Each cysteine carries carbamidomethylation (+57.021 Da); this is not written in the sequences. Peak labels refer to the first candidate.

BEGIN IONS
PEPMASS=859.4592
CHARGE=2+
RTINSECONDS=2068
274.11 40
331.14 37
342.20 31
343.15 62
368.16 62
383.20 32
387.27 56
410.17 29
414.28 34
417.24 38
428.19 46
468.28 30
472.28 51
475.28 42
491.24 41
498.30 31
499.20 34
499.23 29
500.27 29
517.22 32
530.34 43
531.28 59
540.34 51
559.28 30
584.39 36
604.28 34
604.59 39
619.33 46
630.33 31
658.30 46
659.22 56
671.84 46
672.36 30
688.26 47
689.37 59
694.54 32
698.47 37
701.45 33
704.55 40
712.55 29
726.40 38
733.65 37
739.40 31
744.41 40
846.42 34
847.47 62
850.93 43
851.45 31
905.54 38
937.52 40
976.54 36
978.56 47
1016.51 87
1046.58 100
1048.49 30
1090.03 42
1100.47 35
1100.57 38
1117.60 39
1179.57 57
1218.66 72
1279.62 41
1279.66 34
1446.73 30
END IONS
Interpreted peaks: 417.24 = y_3 +ELR, 530.34 = y_4 +I, 847.47 = y_7 +M[Oxidation]GL, 1046.58 = y_10 +AAG, 1117.60 = y_11 +A, 1218.66 = y_12 +T, 500.27 = b_5, 672.36 = b_7 +TA, 1100.57 = y_11-NH3, 472.28 = a_5
What it could be:
  LISDATAAAGM[Oxidation]GLIELR 0.90
Elemental formula: C73H128N20O25S; Intensity explained: 19%; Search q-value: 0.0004; Neutral mass: 1716.904 Da; Order not shown by the fragments: L1-A5, A8-G10, M11-L13, E15-R17

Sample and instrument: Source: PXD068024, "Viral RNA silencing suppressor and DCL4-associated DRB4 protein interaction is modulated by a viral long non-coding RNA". Organism of origin: Nicotiana benthamiana. Peptides were generated by digestion with trypsin.